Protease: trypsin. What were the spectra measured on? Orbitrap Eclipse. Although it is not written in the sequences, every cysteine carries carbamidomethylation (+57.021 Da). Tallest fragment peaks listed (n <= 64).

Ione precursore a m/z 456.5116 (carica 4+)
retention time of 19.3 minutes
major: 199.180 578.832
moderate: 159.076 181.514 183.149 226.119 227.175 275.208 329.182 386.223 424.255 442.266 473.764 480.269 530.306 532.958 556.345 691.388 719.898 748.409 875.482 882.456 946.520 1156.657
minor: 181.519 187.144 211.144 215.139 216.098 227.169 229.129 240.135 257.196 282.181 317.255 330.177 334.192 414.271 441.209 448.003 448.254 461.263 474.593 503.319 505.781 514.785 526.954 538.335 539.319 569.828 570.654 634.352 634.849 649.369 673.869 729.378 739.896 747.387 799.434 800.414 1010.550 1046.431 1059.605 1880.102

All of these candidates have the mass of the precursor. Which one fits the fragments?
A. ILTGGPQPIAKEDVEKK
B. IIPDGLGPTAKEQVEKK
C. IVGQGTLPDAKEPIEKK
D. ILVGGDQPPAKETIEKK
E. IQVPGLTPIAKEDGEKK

ILTGGPQPIAKEDVEKK, candidate A.

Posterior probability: 99%
Peak labels:
- int(TG), 159.076
- int(PI-CO), 183.149
- int(LT-CO), 187.144
- a2, 199.180
- int(PI), 211.144
- int(LT), 215.139
- int(TGG), 216.098
- int(PQ), 226.119
- b2, 227.175
- y2-H2O, 257.196
- y2, 275.208
- int(PIA), 282.181
- int(AKE), 329.182
- y10^3, 386.223
- a5, 414.271
- b5-H2O, 424.255
- b5, 442.266
- y12^3, 461.263
- y8^2, 473.764
- y13^3, 480.269
- y4, 503.319
- y9^2, 530.306
- y15^3, 532.958
- b6, 539.319
- y10-H2O^2, 569.828
- y16^3, 570.654
- y10^2, 578.832
- y11-NH3^2, 634.352
- y11-NH3^2+i, 634.849
- b7-H2O, 649.369
- y12^2, 691.388
- y13^2, 719.898
- y6-H2O, 729.378
- y14-NH3^2, 739.896
- y6, 747.387
- y14^2, 748.409
- y7, 875.482
- y8, 946.520
- y9, 1059.605
- y10, 1156.657